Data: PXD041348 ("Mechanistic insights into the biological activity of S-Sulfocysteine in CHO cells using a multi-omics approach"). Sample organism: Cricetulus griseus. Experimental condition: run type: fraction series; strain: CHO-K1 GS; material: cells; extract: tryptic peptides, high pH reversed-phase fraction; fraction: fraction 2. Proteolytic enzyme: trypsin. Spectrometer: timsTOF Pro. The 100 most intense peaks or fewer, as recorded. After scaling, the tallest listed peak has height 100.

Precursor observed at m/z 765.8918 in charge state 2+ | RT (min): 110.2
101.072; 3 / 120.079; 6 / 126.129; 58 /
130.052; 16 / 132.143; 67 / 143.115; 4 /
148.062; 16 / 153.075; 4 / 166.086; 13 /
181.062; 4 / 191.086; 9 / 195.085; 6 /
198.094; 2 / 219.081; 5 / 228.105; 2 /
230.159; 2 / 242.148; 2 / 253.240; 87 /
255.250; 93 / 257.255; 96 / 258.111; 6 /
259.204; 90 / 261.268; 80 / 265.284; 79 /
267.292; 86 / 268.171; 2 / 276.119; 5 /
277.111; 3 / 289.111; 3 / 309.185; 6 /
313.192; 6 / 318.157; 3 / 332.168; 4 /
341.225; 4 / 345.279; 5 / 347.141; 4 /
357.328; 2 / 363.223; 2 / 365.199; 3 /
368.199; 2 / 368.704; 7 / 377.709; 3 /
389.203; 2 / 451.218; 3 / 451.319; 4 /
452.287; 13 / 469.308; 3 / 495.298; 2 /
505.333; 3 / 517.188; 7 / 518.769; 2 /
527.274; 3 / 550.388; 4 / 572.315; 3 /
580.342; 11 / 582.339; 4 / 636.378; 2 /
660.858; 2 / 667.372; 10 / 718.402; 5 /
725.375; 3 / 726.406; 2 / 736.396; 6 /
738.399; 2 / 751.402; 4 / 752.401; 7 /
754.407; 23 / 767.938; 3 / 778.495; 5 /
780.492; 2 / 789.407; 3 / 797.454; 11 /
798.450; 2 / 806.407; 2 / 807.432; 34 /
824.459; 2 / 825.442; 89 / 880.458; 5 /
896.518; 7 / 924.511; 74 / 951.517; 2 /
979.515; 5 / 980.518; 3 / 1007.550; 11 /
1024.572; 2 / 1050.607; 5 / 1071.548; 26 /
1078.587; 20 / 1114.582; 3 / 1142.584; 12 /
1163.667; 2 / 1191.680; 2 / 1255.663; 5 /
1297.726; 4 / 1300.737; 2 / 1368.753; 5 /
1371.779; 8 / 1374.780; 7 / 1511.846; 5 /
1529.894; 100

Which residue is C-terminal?
E (glutamate).

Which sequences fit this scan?
(tmtpro)-FQSSAVM(ox)ALQE
Chance of being right: 99%
Close rivals: none

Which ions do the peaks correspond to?
m/z 148.062: y1 +E
m/z 276.119: y2 +Q
m/z 389.203: y3 +L
m/z 452.287: b1 +(tmtpro)-F
m/z 580.342: b2 +Q
m/z 667.372: b3 +S
m/z 754.407: b4 +S
m/z 825.442: b5 +A
m/z 924.511: b6 +V
m/z 1071.548: b7 +M(ox)
m/z 1142.584: b8 +A
m/z 1255.663: b9 +L
m/z 258.111: y2-H2O
m/z 736.396: b4-H2O
m/z 807.432: b5-H2O
m/z 1007.550: b7-CH4SO
m/z 1078.587: b8-CH4SO
m/z 726.406: a4
m/z 896.518: a6
m/z 1114.582: a8
m/z 101.072: immonium Q
m/z 120.079: immonium F
m/z 126.129: tag reporter
m/z 132.143: tag reporter

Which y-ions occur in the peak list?
y1, y2 and y3.